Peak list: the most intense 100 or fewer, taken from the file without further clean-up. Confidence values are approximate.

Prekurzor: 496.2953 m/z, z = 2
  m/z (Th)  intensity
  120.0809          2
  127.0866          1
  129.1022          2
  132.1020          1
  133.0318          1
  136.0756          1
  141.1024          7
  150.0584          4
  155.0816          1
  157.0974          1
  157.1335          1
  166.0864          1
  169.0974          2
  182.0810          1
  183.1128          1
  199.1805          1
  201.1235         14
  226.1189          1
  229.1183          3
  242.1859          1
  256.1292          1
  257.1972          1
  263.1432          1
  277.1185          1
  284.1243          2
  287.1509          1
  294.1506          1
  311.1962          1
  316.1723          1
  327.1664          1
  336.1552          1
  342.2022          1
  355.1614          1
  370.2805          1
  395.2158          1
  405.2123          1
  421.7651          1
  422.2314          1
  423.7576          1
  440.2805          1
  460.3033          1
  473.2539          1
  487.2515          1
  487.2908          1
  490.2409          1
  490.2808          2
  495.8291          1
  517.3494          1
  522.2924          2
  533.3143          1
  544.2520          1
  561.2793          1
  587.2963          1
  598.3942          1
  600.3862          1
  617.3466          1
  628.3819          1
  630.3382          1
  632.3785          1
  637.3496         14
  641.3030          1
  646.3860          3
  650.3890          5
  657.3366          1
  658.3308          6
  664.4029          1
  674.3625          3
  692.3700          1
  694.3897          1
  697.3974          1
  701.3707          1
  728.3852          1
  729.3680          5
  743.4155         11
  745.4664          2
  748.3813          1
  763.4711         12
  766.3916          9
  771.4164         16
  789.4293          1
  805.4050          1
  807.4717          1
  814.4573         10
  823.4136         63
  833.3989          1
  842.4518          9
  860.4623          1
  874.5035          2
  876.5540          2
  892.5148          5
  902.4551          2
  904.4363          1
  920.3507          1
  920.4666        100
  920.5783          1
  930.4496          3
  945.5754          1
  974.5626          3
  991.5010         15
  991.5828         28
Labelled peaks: y4 522.29, y5 +K 650.39, y6 +I 763.47, y7 +I 876.55, b2 +DI 229.12, b3 +I 342.20, b5 +KK 598.39, b6 +F 745.47, b7 +E 874.50, y5-H2O 632.38, a2 201.12, precursor-H2O^2 487.29, precursor 991.58, immonium F 120.08
Best hit: DIIKKFEV
Match confidence: low
Other candidates: VELKKVFE, very low; VELKKLFD, very low
More than one sequence is compatible with the scan.
Neutral mass: 990.576 Da
Further peaks fit a co-eluting peptide: APGEFRAIM [z=2] - y1 150.06, b2 169.10, b3 226.12, y2 263.14, b4 355.16, y4 490.28, y5 637.35, b6 658.33, b7 729.37, y6 766.39, y7 823.41, b8 842.45, y8 920.47

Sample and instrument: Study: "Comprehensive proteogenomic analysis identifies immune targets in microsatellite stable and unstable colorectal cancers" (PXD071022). Sample organism: Homo sapiens. The sample: material: primary tumor tissue (colon); clinical group: colorectal adenocarcinoma; extract: HLA class I peptides (W6/32 immunoprecipitation). Which protease was used? None; the peptides were measured undigested. For these measurements the instrument was Orbitrap Ascend.